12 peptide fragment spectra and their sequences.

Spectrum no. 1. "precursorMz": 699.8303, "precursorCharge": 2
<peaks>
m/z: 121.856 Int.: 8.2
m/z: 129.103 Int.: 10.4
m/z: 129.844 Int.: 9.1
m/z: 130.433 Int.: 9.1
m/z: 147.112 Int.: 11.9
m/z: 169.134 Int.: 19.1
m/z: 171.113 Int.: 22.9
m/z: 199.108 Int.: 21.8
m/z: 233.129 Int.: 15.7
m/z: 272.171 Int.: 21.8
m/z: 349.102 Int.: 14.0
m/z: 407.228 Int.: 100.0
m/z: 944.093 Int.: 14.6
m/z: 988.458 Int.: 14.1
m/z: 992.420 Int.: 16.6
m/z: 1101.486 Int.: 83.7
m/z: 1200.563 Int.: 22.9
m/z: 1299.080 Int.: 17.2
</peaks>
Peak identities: y1-H2O = 129.103, y1 = 147.112, a2 = 171.113, b2 = 199.108, y3 = 407.228, b9 = 992.420, y9 = 1101.486, y10 = 1200.563
Rank 1: TPVNTYNSDPYK [90%]
Explained intensity: 67%

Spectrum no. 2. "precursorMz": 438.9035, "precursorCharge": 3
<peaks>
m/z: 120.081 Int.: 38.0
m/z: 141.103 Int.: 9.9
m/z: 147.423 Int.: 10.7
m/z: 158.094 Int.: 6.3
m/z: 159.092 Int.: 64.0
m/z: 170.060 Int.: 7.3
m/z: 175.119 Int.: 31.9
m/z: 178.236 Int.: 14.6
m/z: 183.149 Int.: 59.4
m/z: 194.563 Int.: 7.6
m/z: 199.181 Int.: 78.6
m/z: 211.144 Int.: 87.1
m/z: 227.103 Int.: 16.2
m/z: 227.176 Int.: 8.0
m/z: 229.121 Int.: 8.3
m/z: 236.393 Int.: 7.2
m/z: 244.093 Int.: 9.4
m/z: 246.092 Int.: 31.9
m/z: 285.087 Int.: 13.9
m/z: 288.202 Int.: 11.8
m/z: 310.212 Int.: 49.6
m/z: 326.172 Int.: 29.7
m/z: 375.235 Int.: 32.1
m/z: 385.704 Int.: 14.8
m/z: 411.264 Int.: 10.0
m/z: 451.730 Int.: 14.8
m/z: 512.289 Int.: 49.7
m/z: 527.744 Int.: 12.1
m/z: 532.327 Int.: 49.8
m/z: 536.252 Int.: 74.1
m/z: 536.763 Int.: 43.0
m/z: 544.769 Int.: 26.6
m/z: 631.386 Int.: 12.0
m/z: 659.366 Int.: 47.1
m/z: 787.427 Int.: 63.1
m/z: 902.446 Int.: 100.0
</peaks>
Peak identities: Imm-F = 120.081, y1-NH3 = 158.094, Imm-W = 159.092, y1 = 175.119, a2 = 199.181, b2 = 227.176, internal DQ = 244.093, y2 = 288.202, y3 = 375.235, y6-NH3++ = 385.704, y7++ = 451.730, y4 = 512.289, y8-NH3++ = 536.252, y8++ = 544.769, y5 = 659.366, y6 = 787.427, y7 = 902.446
Rank 1: LLWDQFHSLR [99%]
Explained intensity: 58%

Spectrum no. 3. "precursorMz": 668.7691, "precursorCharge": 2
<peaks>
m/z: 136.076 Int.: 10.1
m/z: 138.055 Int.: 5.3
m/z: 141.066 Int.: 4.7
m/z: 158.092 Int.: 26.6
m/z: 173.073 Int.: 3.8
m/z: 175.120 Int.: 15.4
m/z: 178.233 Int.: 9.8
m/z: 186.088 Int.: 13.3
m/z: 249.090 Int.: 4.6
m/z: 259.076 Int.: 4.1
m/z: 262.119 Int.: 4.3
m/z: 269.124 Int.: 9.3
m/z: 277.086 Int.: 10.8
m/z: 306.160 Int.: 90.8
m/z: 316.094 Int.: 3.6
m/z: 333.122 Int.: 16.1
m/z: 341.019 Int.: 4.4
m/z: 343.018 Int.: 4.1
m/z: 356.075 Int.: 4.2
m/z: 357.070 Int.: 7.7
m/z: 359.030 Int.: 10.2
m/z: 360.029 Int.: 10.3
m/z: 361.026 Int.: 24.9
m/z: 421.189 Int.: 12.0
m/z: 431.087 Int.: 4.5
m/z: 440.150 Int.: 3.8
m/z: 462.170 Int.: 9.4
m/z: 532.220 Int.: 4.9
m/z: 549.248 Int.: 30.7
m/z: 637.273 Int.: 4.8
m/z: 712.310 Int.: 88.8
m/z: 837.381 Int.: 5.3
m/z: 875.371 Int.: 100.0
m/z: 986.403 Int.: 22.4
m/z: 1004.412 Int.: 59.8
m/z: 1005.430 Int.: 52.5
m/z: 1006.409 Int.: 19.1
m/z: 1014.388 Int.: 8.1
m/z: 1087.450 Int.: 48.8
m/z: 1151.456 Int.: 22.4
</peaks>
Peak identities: Imm-Y = 136.076, a2 = 158.092, y1 = 175.120, b2 = 186.088, internal M[+15.9949]E-CO = 249.090, internal M[+15.9949]E-H2O = 259.076, b3-CH4SO = 269.124, internal M[+15.9949]E = 277.086, y2 = 306.160, b3-NH3 = 316.094, b3 = 333.122, y3 = 421.189, internal M[+15.9949]EY = 440.150, b4 = 462.170, y4-NH3 = 532.220, y4 = 549.248, y5 = 712.310, y6 = 875.371, y7-H2O = 986.403, y7 = 1004.412, y8-CH4SO = 1087.450, y8 = 1151.456
Rank 1: NAM[+15.9949]EYYQDMR [99%]
Explained intensity: 76%

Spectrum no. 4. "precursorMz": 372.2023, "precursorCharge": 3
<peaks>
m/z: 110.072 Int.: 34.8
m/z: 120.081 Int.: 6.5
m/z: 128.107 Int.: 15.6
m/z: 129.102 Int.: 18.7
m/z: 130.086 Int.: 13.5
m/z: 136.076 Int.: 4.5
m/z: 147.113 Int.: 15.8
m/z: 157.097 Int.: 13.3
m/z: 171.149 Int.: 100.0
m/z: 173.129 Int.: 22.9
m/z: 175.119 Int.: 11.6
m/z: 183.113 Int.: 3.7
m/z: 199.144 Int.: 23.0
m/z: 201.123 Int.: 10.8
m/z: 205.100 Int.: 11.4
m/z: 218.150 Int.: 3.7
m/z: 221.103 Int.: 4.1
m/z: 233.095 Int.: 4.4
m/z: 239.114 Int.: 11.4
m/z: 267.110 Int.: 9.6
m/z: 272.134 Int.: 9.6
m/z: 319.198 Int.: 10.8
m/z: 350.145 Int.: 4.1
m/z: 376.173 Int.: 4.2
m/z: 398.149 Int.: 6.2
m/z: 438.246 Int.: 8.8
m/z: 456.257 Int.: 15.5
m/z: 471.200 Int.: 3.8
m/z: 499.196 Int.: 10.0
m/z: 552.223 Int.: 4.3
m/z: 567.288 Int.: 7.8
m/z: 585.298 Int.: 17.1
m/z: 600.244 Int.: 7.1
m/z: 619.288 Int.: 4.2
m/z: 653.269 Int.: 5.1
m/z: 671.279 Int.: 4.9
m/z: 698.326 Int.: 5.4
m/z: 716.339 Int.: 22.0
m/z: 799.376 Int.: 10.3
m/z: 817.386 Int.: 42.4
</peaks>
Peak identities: Imm-H = 110.072, y1-H2O = 129.102, y1-NH3 = 130.086, y1 = 147.113, a2 = 171.149, b2 = 199.144, y2-NH3 = 201.123, internal TM-CO = 205.100, y2 = 218.150, internal HT-H2O = 221.103, internal TM = 233.095, internal HT = 239.114, internal EH = 267.110, y3 = 319.198, internal MEH = 398.149, y4-H2O = 438.246, y4 = 456.257, internal TMEH = 499.196, y5-H2O = 567.288, y5 = 585.298, y6-H2O = 698.326, y6 = 716.339, y7-H2O = 799.376, y7 = 817.386
Rank 1: VVVTMEHTAK [99%]
Explained intensity: 77%

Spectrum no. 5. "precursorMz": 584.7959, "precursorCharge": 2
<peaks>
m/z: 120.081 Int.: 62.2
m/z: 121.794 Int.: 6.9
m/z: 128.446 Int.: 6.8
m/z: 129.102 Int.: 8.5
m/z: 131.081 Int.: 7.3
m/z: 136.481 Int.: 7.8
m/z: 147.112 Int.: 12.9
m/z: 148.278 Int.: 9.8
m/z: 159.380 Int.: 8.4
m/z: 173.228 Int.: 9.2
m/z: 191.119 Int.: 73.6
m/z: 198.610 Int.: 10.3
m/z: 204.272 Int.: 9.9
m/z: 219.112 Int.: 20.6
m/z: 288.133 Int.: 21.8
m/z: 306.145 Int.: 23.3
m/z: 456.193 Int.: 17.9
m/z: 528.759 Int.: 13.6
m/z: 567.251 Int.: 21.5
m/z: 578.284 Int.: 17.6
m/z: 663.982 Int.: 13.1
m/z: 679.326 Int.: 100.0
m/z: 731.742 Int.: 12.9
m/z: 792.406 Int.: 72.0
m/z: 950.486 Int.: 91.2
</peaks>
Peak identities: Imm-F = 120.081, y1-H2O = 129.102, y1 = 147.112, a2 = 191.119, b2 = 219.112, b3-H2O = 288.133, b3 = 306.145, y6 = 578.284, y7 = 679.326, y8 = 792.406, y10 = 950.486
Rank 1: FASAITSSEAGK [99%]
Explained intensity: 76%

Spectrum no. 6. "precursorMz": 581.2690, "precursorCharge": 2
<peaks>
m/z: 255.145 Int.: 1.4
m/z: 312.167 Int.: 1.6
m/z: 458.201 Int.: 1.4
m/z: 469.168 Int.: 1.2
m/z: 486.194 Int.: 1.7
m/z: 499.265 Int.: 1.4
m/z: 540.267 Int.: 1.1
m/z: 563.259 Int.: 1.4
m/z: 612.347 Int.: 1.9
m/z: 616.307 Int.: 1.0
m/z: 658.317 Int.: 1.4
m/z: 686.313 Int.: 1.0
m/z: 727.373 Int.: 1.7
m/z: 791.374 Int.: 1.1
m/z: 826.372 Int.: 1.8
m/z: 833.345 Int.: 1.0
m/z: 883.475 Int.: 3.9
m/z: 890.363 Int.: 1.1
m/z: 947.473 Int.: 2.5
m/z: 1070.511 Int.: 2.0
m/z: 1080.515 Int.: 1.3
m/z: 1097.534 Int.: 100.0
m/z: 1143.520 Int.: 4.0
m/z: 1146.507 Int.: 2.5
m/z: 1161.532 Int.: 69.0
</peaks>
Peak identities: y2-NH3 = 255.145, y3-NH3 = 312.167, a4 = 458.201, b4-NH3 = 469.168, b4 = 486.194, y5-CH4SO = 499.265, y5 = 563.259, y6-CH4SO = 612.347, a6 = 658.317, b6 = 686.313, y7-CH4SO = 727.373, y7 = 791.374, b8-CH4SO = 826.372, b7 = 833.345, y8-CH4SO = 883.475, b8 = 890.363, y8 = 947.473, p = 1161.532
Rank 1: [+42.0106]-GDRDLSM[+15.9949]GPR [90%]
Explained intensity: 46%

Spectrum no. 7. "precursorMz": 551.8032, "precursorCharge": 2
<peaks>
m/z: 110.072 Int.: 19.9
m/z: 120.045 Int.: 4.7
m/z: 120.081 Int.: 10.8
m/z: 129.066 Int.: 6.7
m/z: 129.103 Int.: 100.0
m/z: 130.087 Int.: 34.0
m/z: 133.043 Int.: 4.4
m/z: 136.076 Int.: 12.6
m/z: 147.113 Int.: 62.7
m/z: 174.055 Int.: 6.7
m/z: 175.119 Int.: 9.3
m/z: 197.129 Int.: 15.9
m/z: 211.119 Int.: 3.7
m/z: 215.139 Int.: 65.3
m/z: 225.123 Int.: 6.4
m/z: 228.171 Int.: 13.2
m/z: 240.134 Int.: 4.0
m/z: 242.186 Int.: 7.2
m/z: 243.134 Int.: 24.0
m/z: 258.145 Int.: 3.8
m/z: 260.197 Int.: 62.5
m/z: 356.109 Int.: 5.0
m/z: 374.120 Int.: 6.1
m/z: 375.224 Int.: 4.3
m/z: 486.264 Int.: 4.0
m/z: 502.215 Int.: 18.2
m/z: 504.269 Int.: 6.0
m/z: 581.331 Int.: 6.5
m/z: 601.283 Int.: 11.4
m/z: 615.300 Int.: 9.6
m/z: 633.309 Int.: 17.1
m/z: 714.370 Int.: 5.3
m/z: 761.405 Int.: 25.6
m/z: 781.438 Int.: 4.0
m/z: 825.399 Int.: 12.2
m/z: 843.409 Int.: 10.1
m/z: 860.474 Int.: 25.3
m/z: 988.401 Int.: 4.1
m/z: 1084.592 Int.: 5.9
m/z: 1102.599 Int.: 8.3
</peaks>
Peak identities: y1-H2O = 129.103, y1-NH3 = 130.087, y1 = 147.113, a2 = 215.139, b2-H2O = 225.123, internal VK = 228.171, internal KE-H2O = 240.134, y2-H2O = 242.186, b2 = 243.134, internal KE = 258.145, y2 = 260.197, internal EED-H2O = 356.109, internal EED = 374.120, y3 = 375.224, internal KEED = 502.215, y4 = 504.269, b5-H2O = 581.331, y5-H2O = 615.300, y5 = 633.309, y6 = 761.405, b7-H2O = 825.399, b7 = 843.409, y7 = 860.474, p = 1102.599
Rank 1: EIVKEEDIK [99%]
Explained intensity: 81%

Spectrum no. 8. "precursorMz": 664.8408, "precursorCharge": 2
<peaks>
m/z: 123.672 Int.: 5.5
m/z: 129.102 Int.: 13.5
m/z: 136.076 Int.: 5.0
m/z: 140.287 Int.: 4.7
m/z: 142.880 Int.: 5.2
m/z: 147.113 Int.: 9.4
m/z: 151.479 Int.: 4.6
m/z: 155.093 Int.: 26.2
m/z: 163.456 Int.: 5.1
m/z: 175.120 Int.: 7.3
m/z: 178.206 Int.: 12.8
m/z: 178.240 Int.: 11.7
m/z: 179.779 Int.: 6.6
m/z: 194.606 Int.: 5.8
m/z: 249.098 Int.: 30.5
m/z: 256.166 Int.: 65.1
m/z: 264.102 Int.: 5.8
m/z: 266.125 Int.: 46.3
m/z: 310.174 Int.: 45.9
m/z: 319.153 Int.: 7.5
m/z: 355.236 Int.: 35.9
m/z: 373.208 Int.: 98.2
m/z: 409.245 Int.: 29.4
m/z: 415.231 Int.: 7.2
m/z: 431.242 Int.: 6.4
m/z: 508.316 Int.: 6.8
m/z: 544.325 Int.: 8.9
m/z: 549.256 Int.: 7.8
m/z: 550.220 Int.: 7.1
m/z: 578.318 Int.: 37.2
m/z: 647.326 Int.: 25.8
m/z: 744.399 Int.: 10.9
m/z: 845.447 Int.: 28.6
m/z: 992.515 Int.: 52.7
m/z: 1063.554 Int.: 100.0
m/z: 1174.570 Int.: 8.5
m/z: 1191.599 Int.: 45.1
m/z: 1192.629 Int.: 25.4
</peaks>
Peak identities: y1 = 175.120, b2-NH3 = 249.098, internal LAA = 256.166, b2 = 266.125, b3-H2O = 319.153, y4 = 431.242, y5 = 544.325, y7 = 744.399, y8 = 845.447, y9 = 992.515, y10 = 1063.554, y11 = 1191.599
Rank 1: HQAFTAELAANR [99%]
Explained intensity: 47%

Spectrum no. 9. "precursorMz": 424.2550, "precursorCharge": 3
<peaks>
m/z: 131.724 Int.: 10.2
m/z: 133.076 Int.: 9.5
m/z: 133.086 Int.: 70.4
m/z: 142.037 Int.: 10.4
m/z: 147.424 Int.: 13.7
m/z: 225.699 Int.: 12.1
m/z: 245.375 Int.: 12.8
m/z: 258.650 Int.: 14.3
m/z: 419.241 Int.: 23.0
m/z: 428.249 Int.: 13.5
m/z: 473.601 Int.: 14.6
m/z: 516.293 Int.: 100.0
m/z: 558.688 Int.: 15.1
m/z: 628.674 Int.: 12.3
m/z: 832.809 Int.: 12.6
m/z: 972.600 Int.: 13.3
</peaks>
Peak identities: y4++ = 258.650, y3 = 419.241, b4 = 428.249, y4 = 516.293
Rank 1: ISQVLTLPPFR [90%]
Explained intensity: 42%

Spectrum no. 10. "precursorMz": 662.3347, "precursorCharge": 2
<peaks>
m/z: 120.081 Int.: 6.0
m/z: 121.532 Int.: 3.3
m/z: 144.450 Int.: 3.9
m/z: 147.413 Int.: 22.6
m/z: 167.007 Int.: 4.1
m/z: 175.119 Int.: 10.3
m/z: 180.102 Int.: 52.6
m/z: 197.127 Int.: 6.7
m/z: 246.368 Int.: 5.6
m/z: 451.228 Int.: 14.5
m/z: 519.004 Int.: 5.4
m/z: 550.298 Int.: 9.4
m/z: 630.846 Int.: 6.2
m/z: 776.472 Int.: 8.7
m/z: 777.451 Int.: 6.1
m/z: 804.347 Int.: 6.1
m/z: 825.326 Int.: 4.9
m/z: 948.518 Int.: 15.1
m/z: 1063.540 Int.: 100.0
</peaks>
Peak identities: Imm-F = 120.081, y1 = 175.119, b2-CH4SO = 197.127, y3 = 451.228, y4 = 550.298, y6 = 776.472, y8 = 948.518, y9 = 1063.540
Rank 1: LM[+15.9949]DGDIIVFER [99%]
Explained intensity: 59%

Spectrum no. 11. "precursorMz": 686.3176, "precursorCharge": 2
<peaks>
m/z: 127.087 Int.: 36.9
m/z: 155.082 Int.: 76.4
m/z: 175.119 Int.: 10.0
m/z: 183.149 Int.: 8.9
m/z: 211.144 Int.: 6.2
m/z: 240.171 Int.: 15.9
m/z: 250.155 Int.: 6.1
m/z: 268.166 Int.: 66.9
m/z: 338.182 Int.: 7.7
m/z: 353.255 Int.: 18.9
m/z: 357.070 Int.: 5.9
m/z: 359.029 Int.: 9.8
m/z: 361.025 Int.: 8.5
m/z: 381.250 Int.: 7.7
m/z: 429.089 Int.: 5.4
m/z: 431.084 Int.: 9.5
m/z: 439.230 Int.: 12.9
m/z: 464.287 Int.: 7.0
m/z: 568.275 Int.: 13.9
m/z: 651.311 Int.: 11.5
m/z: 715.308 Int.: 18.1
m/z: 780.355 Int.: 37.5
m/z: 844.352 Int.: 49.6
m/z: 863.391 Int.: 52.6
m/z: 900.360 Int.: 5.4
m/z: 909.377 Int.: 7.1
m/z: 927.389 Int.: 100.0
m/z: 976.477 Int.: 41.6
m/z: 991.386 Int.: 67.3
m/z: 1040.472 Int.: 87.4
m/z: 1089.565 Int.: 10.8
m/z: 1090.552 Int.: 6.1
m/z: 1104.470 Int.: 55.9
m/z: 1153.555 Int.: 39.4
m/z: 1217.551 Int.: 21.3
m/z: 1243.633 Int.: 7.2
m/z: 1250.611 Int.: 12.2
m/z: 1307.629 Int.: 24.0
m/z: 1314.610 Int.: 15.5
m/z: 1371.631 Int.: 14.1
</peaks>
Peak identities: a2 = 127.087, b2 = 155.082, y1 = 175.119, internal PL-CO = 183.149, internal PL = 211.144, a3 = 240.171, b3-H2O = 250.155, b3 = 268.166, y2 = 338.182, a4 = 353.255, b4 = 381.250, y3 = 439.230, b5-CH4SO = 464.287, y4 = 568.275, y5-CH4SO = 651.311, y5 = 715.308, y6-CH4SO = 780.355, y6 = 844.352, y7-CH4SO = 927.389, y7 = 991.386, y8-CH4SO = 1040.472, y8 = 1104.470, y9-CH4SO = 1153.555, y9 = 1217.551, y10-CH4SO = 1250.611, y10 = 1314.610, p = 1371.631
Rank 1: GPLLM[+15.9949]EM[+15.9949]ETYR [99%]
Explained intensity: 81%

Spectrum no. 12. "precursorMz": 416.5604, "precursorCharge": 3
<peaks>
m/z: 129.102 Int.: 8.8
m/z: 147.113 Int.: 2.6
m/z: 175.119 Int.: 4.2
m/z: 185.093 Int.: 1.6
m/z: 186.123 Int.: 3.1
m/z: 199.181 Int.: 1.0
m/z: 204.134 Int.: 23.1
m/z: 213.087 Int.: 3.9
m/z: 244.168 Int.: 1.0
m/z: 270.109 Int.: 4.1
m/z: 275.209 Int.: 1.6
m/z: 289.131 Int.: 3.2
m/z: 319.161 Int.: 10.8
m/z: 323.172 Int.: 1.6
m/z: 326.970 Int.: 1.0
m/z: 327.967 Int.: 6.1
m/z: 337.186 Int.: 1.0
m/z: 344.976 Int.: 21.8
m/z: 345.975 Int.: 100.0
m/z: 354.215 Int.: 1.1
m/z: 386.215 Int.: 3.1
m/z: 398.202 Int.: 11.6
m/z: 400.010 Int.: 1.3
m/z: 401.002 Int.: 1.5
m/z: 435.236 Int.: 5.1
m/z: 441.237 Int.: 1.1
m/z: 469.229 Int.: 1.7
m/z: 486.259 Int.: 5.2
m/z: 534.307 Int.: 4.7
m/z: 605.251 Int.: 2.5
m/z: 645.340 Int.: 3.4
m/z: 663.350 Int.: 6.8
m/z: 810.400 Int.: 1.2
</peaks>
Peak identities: y1-H2O = 129.102, y1 = 147.113, y2 = 275.209, y5-H2O++ = 323.172, y3 = 435.236, b4-NH3 = 469.229, b4 = 486.259, y4 = 534.307, y5-H2O = 645.340, y5 = 663.350
Rank 1: KEDLVEVC[+57.0215]KK [90%]
Explained intensity: 17%

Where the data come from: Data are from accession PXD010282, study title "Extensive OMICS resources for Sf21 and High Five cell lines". Organisms in this study: Spodoptera frugiperda and Trichoplusia ni. Digestion enzyme: trypsin. These are deconvoluted peaks, so an ion of higher charge, the precursor included, can appear at its 1+ m/z.